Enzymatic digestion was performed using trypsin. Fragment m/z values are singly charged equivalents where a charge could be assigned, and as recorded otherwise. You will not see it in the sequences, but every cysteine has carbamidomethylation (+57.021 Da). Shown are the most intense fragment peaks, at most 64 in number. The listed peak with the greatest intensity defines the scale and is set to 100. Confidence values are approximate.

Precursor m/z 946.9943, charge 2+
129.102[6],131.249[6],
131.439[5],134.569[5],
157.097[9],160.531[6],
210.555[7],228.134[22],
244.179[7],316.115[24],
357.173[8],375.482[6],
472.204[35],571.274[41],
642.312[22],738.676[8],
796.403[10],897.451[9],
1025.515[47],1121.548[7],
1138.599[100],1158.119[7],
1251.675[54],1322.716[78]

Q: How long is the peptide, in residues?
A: Its length is 16 residues.

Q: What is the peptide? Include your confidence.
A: (+43.01)-LAEDVAILQTLENHQR
Confidence: fairly confident

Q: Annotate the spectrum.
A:
1138.599: y9
1322.716: y11
1251.675: y10
1025.515: y8
571.274: b5
472.204: b4
316.115: internal AED
228.134: b2
642.312: b6
796.403: y6
897.451: y7
157.097: b1
357.173: b3
129.102: a1

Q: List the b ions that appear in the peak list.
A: b1, b2, b3, b4, b5 and b6.

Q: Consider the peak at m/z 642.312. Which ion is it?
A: At m/z 642.312 the ion is b6, which denotes the first 6 residues (LAEDVA), charge 1+.